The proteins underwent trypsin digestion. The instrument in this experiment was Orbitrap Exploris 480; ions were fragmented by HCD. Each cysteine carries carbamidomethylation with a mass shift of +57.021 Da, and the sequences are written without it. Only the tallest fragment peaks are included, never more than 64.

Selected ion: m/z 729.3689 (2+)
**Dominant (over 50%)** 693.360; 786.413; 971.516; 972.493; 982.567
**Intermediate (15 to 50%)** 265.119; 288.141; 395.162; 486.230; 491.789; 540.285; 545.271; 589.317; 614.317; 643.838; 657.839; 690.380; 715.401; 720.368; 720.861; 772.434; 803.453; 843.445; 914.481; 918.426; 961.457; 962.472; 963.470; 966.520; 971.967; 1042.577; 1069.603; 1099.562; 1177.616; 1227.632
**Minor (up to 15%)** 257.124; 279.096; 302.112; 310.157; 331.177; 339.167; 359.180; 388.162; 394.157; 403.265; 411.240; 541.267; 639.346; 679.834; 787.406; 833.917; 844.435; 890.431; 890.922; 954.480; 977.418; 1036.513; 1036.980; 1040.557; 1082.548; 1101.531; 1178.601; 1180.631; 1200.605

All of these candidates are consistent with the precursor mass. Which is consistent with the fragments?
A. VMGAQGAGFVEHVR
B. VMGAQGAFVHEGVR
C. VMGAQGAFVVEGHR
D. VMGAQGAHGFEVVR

Answer: A

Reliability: almost certain
Matched peaks: int(GAQ) at 257.124, b3+ at 288.141, a4+ at 331.177, b4+ at 359.180, int(MGAQ) at 388.162, y3+ at 411.240, y4+ at 540.285, y12++ at 614.317, y5+ at 639.346, y13++ at 679.834, parent-H2O++ at 720.368, parent-NH3++ at 720.861, y6+ at 786.413, y7+ at 843.445, y8+ at 914.481, y9-NH3+ at 954.480, y9+ at 971.516, y10-NH3+ at 1082.548, y10+ at 1099.562, y12+ at 1227.632